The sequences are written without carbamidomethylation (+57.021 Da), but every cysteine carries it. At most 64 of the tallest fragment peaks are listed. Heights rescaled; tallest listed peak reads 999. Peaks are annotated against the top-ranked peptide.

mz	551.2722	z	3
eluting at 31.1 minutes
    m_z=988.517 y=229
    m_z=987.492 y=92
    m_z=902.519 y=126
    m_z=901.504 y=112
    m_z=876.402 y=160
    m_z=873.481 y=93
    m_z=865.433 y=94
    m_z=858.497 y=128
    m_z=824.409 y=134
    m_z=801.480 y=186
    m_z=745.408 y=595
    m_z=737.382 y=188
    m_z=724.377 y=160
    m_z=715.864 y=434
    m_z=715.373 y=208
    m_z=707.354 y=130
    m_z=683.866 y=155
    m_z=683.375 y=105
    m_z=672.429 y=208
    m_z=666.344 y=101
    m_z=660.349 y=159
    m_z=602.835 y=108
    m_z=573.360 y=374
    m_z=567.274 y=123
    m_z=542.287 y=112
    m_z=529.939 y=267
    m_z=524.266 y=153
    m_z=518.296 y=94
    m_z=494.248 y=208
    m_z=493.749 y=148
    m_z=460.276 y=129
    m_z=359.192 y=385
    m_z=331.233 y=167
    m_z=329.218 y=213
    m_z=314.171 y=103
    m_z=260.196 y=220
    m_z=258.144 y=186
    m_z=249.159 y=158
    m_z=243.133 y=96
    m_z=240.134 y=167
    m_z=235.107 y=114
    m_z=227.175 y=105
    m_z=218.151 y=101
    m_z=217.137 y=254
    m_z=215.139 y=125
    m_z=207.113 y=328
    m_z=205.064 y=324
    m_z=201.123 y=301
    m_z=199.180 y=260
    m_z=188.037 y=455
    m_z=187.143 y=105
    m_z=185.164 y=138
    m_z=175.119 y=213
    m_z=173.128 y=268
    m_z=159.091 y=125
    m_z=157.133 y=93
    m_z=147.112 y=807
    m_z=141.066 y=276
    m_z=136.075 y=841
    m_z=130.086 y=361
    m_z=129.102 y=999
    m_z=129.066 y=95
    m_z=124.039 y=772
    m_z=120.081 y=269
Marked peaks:
mz,ion
147.112,y1
260.196,y2
331.233,y3
460.276,y4
573.360,y5
672.429,y6
602.835,y10^2
660.349,y11^2
724.377,y12^2
205.064,b2
129.102,y1-H2O
130.086,y1-NH3
715.373,y12-H2O^2
715.864,y12-NH3^2
141.066,b2-CH4SO
529.939,precursor-CH4SO^3
314.171,internal LEA
What it could be:
1. GM(ox)QDKQM(ox)EVLEAIK (very strong, 99%)
Modified residues: oxidation on M2 and oxidation on M7; Molecular formula: C68H118N18O25S2; Calculated monoisotopic mass: 1650.7957 Da; Cleavages seen: 9 of 13; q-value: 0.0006; Order not fixed by the main ion series: G1-M2, K5-E8

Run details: Proteolysis was carried out with trypsin.